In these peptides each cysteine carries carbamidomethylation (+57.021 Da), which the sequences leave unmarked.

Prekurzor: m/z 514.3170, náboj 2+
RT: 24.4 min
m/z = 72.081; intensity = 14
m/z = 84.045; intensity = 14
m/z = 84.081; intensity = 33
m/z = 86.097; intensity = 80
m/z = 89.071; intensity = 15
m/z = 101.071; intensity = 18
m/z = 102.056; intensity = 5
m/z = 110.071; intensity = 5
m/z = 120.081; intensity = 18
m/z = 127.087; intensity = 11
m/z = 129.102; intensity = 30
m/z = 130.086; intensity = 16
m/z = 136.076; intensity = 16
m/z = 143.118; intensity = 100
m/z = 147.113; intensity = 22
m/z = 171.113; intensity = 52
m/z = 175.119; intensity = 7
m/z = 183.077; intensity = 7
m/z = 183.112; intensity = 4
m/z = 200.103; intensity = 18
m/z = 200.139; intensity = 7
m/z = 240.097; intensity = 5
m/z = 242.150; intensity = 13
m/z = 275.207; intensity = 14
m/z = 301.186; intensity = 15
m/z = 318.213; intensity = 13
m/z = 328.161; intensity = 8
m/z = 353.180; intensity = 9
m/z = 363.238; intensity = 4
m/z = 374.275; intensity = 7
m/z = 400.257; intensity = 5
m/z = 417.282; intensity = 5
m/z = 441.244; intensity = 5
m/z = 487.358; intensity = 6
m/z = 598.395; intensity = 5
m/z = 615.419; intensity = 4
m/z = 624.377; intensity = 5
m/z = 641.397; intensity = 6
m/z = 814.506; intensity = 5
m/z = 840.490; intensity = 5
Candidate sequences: unassigned
Precursor neutral mass: 1026.619 Da

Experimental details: Digestion protease: trypsin. Fragmentation technique: HCD.